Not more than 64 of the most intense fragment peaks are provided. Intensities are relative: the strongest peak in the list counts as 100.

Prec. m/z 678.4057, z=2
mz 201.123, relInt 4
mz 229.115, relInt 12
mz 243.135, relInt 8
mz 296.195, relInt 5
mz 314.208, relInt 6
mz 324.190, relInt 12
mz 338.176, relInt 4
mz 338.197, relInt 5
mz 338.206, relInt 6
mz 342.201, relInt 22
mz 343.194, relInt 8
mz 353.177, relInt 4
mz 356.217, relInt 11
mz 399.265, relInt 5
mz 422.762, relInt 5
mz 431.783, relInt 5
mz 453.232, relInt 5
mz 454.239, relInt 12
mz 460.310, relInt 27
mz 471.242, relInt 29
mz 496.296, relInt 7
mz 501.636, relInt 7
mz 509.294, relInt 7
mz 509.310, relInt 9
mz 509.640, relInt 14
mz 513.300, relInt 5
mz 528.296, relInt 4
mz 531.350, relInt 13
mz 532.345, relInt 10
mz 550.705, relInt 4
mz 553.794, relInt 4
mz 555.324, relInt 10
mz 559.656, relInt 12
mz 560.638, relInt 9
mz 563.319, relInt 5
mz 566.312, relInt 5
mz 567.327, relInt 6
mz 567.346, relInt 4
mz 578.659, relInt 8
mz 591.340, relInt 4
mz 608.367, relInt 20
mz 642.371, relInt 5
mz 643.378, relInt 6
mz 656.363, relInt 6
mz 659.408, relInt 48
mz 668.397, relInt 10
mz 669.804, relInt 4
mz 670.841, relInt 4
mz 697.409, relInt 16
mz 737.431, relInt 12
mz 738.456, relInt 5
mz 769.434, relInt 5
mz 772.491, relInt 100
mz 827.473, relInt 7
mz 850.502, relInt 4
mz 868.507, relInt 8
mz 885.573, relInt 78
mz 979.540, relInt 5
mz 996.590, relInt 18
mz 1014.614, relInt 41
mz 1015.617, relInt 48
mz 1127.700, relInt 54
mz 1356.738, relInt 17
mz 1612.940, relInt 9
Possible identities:
- EVIEIIQATVIK | 99%
PTMs: none
Theoretical neutral mass: 1354.8072 Da
Precursor error: -7.6 ppm
Explained intensity: 64%
Backbone bonds with an ion: 7 of 11
From protein: Major vault protein (MVP, Q3SYU9)
Taxon: Bos taurus
Precursor neutral mass: 1354.797 Da
Order not shown by the fragments: E1-V2, T9-K12
Annotated peaks:
460.31 y4
531.35 y5
659.41 y6
772.49 y7
885.57 y8
1014.61 y9
1127.70 y10
229.12 b2
342.20 b3
471.24 b4
697.41 b6
642.37 y6-NH3
324.19 b3-H2O
453.23 b4-H2O
566.31 b5-H2O
979.54 b9-H2O
201.12 a2
314.21 a3
243.14 int(IE)
338.21 int(IEI-H2O)
356.22 int(IEI)
1015.62 y9 M+1

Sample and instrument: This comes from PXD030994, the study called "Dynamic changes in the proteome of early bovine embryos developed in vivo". organism=Bos taurus. Experimental condition: strain: Holstein (donor dams); material: pooled embryos; setting: developed in vivo; time: blastocyst. Digested with trypsin. Run on timsTOF Pro.